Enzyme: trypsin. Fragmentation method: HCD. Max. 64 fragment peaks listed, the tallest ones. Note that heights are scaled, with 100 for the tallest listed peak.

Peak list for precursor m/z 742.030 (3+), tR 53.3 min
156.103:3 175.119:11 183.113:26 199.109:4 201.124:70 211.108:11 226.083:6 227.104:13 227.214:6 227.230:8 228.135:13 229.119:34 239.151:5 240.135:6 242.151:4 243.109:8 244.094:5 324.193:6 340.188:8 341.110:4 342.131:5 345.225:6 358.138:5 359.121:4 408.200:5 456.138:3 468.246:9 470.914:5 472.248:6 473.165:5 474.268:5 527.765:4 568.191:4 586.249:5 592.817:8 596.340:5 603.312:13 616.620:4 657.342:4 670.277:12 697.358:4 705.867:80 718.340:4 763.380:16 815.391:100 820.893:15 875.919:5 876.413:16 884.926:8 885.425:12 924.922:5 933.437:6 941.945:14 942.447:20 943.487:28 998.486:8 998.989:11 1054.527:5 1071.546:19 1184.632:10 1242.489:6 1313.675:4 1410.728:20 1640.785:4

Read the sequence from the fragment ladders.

Precursor at m/z 742.030 and 3+, hence neutral mass 2223.068 Da.

y ladder from the C-terminus, baseline water + proton = 19.018:
y1 175.119: +156.101 = R
y3 345.225: +170.106 = a gap (could be A + V, or G + L/I, in either order)
y4 474.268: +129.043 = E
y5 603.312: +129.044 = E
y6 718.340: +115.028 = D
y7 815.391: +97.051 = P
y8 943.487: +128.096 = K
y9 1071.546: +128.059 = Q
y10 1184.632: +113.086 = L/I
y11 1313.675: +129.043 = E
y12 1410.728: +97.053 = P
y14 1640.785: +230.057 = possibly D + D
Intact peptide (MH+) less the final y ion: 583.29 = an unresolved gap

So far the sequence reads (583.29 Da)(230.057 Da)PELQKPDEE(170.106 Da)R, with masses in place of the unread parts. L stands for leucine or isoleucine, which have the same mass.

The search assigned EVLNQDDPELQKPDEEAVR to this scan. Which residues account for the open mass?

Gap 583.29 -> EVLNQ (583.297)
Gap 230.057 -> DD (230.054)
Gap 170.106 -> AV (170.106)
The peptide's calculated mass is 2223.066 Da.

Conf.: 99%
Marked peaks:
y_1	175.119
y_3	345.225
y_4	474.268
y_5	603.312
y_6	718.340
y_7	815.391
y_7 2+	408.200
y_8	943.487
y_8 2+	472.248
y_9	1071.546
y_10	1184.632
y_10 2+	592.817
y_11	1313.675
y_11 2+	657.342
y_12	1410.728
y_12 2+	705.867
y_13 2+	763.380
y_14	1640.785
y_14 2+	820.893
y_15 2+	884.926
y_16 2+	941.945
y_17 2+	998.486
b_2	229.119
b_15 2+	875.919
y_9-NH3	1054.527
y_9-NH3 2+	527.765
y_12-NH3 2+	697.358
y_15-NH3 2+	876.413
y_16-NH3 2+	933.437
b_2-H2O	211.108
b_3-H2O	324.193
a_2	201.124
int(PE-CO)	199.109
int(PE)	227.104
int(LN)	228.135
int(LQ)	242.151
int(NQ)	243.109
int(QD)	244.094
int(PEL)	340.188
int(DPE)	342.131
int(NQD)	358.138
int(QDD)	359.121
int(PELQ)	468.246
int(NQDD)	473.165
int(PELQK)	596.340
y_15 2+ 13C	885.425
y_16 2+ 13C	942.447
y_17 2+ 13C	998.989